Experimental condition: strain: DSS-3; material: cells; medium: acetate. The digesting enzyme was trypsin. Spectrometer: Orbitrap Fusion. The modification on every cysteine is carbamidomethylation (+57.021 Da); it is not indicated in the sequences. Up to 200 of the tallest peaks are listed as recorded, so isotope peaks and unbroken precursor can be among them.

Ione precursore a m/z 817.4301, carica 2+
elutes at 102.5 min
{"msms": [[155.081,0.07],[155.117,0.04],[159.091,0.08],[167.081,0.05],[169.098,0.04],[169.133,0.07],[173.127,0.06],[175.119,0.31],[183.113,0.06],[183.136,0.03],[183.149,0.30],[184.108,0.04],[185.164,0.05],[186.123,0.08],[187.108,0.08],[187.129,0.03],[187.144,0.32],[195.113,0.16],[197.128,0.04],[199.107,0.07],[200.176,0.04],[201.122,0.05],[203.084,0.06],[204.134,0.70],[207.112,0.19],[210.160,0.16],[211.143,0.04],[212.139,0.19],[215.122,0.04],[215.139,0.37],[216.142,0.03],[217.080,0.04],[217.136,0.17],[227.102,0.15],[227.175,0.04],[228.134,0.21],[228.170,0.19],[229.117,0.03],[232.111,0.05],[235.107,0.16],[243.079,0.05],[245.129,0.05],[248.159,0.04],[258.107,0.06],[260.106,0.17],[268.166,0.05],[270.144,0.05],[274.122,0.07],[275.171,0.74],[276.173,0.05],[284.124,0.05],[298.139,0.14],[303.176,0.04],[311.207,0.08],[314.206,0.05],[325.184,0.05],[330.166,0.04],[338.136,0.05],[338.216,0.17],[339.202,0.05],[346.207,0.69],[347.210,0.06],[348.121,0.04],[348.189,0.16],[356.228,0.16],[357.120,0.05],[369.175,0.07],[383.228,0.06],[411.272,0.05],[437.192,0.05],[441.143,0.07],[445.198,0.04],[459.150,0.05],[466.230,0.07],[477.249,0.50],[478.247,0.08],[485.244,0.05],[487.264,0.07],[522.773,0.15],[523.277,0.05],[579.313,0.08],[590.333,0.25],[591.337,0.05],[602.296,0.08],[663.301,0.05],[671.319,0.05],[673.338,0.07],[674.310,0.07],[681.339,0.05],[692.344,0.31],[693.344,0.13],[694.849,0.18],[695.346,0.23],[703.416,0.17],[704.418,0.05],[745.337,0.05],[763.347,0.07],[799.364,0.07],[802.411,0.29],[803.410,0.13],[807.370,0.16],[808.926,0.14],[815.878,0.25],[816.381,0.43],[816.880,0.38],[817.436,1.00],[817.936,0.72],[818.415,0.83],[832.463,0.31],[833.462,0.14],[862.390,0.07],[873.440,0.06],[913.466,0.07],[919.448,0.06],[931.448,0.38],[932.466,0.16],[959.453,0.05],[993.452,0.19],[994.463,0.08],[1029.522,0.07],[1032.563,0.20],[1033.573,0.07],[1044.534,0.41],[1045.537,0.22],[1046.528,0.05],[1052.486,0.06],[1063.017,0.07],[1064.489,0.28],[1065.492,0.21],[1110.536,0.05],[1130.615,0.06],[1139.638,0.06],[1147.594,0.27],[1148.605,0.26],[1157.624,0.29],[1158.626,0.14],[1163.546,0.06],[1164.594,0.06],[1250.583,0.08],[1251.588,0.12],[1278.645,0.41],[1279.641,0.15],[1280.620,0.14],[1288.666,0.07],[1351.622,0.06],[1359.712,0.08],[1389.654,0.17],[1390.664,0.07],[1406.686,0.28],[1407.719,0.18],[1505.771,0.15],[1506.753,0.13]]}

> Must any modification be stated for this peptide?
None to report.

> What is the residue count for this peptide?
The peptide has 15 residues.

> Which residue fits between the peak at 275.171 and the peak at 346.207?
The gap is 71.036, which matches alanine (A), residue mass 71.037.

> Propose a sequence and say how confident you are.
KVQMDTVELLMAAGK
ID confidence: 90%

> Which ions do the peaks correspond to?
204.134 y2; 275.171 y3; 346.207 y4; 477.249 y5; 590.333 y6; 703.416 y7; 832.463 y8; 1032.563 y10; 1147.594 y11; 1278.645 y12; 1406.686 y13; 1505.771 y14; 228.170 b2; 356.228 b3; 487.264 b4; 602.296 b5; 802.411 b7; 931.448 b8; 466.230 b8++; 1044.534 b9; 522.773 b9++; 1157.624 b10; 579.313 b10++; 1288.666 b11; 1359.712 b12; 186.123 y2-H2O; 187.108 y2-NH3; 1389.654 y13-NH3; 694.849 y13-H2O++; 695.346 y13-NH3++; 210.160 b2-H2O; 211.143 b2-NH3; 338.216 b3-H2O; 339.202 b3-NH3; 200.176 a2; 808.926 precursor-NH3++; 817.436 precursor++; 173.127 internal TV-CO; 183.113 internal TV-H2O; 201.122 internal TV; 203.084 internal MA; 217.080 internal DT; 217.136 internal LM-CO; 227.175 internal LL; 228.134 internal VQ; 229.117 internal VE; 232.111 internal QM-CO; 245.129 internal LM; 260.106 internal QM; 274.122 internal MAA; 330.166 internal TVE; 348.121 internal MDT; 276.173 y3 isotope; 347.210 y4 isotope; 523.277 b9++ isotope; 591.337 y6 isotope; 704.418 y7 isotope; 803.410 b7 isotope; 817.936 precursor++ isotope; 833.462 y8 isotope; 1033.573 y10 isotope; 1045.537 b9 isotope; 1148.605 y11 isotope; 1158.626 b10 isotope; 1279.641 y12 isotope; 1390.664 y13-NH3 isotope

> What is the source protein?
Phasin, PhaP (phaP, Q5LTW7, Ruegeria pomeroyi), residues 106 to 120.